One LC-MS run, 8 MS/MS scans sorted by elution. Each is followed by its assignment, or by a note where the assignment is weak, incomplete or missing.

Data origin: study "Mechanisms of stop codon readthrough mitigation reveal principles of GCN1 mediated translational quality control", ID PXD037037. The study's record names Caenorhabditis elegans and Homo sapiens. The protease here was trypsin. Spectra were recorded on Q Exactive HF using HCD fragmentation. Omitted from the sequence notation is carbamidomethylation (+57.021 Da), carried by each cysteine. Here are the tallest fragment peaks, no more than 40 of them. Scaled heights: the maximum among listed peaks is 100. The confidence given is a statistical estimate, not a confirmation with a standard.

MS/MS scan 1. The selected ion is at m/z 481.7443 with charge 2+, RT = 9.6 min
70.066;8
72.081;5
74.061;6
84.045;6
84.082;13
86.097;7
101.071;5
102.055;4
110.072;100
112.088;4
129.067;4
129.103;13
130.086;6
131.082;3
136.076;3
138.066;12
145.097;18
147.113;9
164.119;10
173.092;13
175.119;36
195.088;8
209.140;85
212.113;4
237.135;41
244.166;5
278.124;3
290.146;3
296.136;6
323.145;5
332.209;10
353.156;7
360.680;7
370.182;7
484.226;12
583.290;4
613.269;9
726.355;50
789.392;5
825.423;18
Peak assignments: y1 = 175.12, y2 = 290.15, y4 = 484.23, y5 = 613.27, y6 = 726.36, y7 = 825.42, b2 = 237.14, b3-18 = 332.21, a2 = 209.14, internal GH = 195.09, V immonium = 72.08, E-18 immonium = 84.05, L/I immonium = 86.10, E immonium = 102.06, H immonium = 110.07, R-17 immonium = 112.09
Plausible peptides: {"HVLEGHDR": "99%"}
Modifications: none; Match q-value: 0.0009; Measured neutral mass: 961.474 Da

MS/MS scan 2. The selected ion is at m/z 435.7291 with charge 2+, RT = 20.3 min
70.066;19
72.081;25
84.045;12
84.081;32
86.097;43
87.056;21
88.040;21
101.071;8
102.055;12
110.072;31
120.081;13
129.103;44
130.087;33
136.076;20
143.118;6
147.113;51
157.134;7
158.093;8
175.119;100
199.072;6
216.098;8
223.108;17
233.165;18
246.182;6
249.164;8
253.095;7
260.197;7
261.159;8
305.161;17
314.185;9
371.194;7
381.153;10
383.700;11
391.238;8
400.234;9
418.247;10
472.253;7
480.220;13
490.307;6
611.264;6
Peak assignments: y1 = 147.11, y2 = 260.20, y3 = 391.24, y4 = 490.31, y5^2+ = 314.19, b3 = 381.15, b4 = 480.22, b5 = 611.26, y1-18 = 129.10, y1-17 = 130.09, a1 = 87.06, a2 = 216.10, V immonium = 72.08, E-18 immonium = 84.05, K-17 immonium = 84.08, L/I immonium = 86.10, E immonium = 102.06, H immonium = 110.07
Plausible peptides: {"NEHVMIK": "99%"}
Modifications: none; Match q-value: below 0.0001; Taxon: Caenorhabditis elegans; Measured neutral mass: 869.444 Da

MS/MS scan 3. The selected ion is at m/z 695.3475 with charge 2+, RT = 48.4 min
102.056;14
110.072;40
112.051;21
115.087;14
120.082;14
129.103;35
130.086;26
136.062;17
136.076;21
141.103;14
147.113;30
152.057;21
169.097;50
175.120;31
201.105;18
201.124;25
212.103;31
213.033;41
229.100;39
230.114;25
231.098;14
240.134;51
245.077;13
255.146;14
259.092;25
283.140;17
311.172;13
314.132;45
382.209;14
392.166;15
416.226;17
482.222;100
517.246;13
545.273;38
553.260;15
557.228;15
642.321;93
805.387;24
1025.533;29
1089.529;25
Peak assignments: y1 = 175.12, y10 = 1089.53, y10^2+ = 545.27, b3 = 230.11, y10-64 = 1025.53, b3-18 = 212.10, b4-18 = 283.14
Plausible peptides: {"AGTAPAM[+15.9949]VDVQTGR": "60%", "something unlisted": "40%"}
Measured neutral mass: 1388.680 Da

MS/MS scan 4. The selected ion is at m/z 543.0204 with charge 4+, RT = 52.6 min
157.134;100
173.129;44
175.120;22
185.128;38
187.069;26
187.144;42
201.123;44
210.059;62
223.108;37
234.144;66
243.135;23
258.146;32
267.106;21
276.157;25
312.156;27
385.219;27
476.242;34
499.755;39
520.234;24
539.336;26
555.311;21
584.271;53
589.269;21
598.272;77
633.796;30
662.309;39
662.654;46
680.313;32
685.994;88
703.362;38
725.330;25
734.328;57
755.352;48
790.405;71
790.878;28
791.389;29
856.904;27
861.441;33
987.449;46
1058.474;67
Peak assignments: y2 = 234.14, y4 = 476.24, y7 = 790.41, y8 = 861.44, y9^2+ = 499.76, y17^3+ = 662.31, y18^3+ = 685.99, b2 = 185.13, b13-17^2+ = 725.33, a2 = 157.13
Plausible peptides: {"LADELRSEQEHASNLNQSK": "99%"}
Modifications: none; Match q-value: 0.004; Taxon: Caenorhabditis elegans; Measured neutral mass: 2168.052 Da

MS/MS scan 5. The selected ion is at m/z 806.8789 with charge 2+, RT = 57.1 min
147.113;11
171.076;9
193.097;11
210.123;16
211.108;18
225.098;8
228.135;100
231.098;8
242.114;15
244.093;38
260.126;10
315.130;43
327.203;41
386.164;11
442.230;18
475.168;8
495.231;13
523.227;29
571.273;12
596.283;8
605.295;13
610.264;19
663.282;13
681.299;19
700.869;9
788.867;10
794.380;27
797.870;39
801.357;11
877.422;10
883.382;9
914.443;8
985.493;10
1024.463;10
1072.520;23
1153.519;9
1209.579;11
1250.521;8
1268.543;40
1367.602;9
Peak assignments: b3 = 315.13, b12 = 1367.60, y8-18^2+ = 442.23, parent-18^2+ = 797.87
Plausible peptides: {"GQEHEMDGQLIEAR": "60%", "something unlisted": "40%"}
Measured neutral mass: 1611.743 Da

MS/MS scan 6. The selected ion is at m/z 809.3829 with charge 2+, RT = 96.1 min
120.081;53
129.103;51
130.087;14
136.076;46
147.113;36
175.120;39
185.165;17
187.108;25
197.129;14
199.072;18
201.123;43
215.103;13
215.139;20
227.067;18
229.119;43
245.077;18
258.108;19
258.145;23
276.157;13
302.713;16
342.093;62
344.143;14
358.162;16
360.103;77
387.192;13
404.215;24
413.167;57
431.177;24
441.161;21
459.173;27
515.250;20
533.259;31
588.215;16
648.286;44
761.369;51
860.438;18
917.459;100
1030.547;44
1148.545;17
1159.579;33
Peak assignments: y1 = 147.11, y2 = 276.16, y3 = 404.22, y4 = 533.26, y5 = 648.29, y6 = 761.37, y7 = 860.44, y8 = 917.46, y9 = 1030.55, y10 = 1159.58, b2 = 245.08, b3 = 360.10, b4 = 459.17, b5 = 588.22, y1-18 = 129.10, y1-17 = 130.09, y2-18 = 258.15, y3-17 = 387.19, y4-18 = 515.25, b2-18 = 227.07, b3-18 = 342.09, b4-18 = 441.16, a4 = 431.18, internal DV-28 = 187.11, internal VE-28 = 201.12, internal DV = 215.10, internal VE = 229.12, internal EQ = 258.11, internal DVE = 344.14, internal IDE = 358.16
Plausible peptides: {"EDDVELGVIDEQEK": "99%"}
Modifications: none; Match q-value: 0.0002; Taxon: Caenorhabditis elegans; Measured neutral mass: 1616.751 Da

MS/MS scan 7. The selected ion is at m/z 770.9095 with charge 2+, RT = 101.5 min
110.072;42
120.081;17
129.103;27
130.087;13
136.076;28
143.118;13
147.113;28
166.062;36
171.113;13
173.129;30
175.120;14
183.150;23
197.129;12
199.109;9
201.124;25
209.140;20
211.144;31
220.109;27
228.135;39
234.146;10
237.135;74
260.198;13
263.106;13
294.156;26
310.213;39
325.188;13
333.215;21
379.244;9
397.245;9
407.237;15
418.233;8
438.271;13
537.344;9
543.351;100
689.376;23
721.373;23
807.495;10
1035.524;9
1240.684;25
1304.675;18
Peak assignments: y1 = 147.11, y2 = 260.20, y11 = 1304.68, y12^2+ = 721.37, b2 = 237.14, b3 = 294.16, b4 = 407.24, b9 = 1035.52, y1-18 = 129.10, y1-17 = 130.09, y11-64 = 1240.68, y12-64^2+ = 689.38, a2 = 209.14, a4 = 379.24, H immonium = 110.07
Plausible peptides: {"VHGLEQEIEVM[+15.9949]LK": "99%"}
Modifications: oxidation on M11; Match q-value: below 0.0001; Taxon: Caenorhabditis elegans; Measured neutral mass: 1539.804 Da

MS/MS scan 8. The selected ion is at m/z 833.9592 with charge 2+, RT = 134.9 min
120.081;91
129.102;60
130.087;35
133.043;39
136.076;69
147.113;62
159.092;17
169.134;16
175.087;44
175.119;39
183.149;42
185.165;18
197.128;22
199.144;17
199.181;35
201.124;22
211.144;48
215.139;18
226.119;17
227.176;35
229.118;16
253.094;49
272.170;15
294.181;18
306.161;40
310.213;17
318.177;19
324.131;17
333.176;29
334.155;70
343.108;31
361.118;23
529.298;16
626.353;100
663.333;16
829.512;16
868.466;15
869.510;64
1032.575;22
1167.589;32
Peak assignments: y1 = 147.11, y3 = 333.18, y5 = 529.30, y6 = 626.35, y8 = 868.47, b2 = 211.14, y1-18 = 129.10, y1-17 = 130.09, y12-18^2+ = 663.33, a2 = 183.15, internal PPV = 294.18
Plausible peptides: {"LPLM[+15.9949]QSIELPPVGEK": "90%"}
Modifications: oxidation on M4; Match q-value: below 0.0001; Taxon: Caenorhabditis elegans; Measured neutral mass: 1665.904 Da